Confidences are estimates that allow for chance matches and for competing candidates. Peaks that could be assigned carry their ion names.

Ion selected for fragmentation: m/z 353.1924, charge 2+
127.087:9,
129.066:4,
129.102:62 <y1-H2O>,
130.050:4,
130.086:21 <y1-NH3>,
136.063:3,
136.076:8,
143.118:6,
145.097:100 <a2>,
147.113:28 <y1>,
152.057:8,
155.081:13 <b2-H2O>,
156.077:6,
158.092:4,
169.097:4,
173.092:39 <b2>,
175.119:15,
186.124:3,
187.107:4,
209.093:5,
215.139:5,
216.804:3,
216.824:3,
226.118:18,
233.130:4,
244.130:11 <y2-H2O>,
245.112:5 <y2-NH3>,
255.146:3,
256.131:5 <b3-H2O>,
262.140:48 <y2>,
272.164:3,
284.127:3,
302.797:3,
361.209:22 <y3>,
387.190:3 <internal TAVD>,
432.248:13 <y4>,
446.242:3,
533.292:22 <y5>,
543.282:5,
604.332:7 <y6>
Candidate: TATAVDK, high
Calculated mass: 704.3705 Da | Share of listed intensity explained: 75% | Bond coverage: 6 of 6 | Measured neutral mass: 704.370 Da | Stretches of unproven order: none

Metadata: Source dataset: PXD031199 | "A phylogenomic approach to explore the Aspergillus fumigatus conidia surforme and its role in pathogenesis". Sample conditions: material: conidial surface peptides (trypsin shaving); medium: potato dextrose agar. Protease: trypsin. Spectra were acquired on Q Exactive HF.